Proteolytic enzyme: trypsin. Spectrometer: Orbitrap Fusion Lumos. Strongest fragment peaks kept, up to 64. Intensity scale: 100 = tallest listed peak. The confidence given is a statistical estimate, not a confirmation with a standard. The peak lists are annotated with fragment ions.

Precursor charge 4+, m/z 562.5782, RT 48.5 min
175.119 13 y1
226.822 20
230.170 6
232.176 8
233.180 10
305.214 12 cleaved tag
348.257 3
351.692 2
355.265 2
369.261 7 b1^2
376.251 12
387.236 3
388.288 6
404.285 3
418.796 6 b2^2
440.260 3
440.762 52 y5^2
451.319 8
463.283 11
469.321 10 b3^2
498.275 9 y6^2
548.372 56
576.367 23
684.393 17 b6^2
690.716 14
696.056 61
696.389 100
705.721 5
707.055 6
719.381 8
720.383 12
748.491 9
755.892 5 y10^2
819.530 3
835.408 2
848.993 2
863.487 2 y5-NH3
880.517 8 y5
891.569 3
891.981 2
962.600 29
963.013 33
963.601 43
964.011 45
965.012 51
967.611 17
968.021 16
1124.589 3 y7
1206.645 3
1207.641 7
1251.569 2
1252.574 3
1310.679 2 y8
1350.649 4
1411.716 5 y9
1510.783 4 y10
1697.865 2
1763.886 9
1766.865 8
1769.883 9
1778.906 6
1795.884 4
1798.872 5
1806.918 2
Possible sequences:
1. [TMTpro]-K[TMTpro]VTWEDGK[TMTpro]SER (prob. 99%)
PTMs: a TMTpro tag on the N-terminus, a TMTpro tag on K1 and a TMTpro tag on K8
Monoisotopic mass: 2246.2841 Da
Matched intensity: 18%
Bonds covered: 7 of 10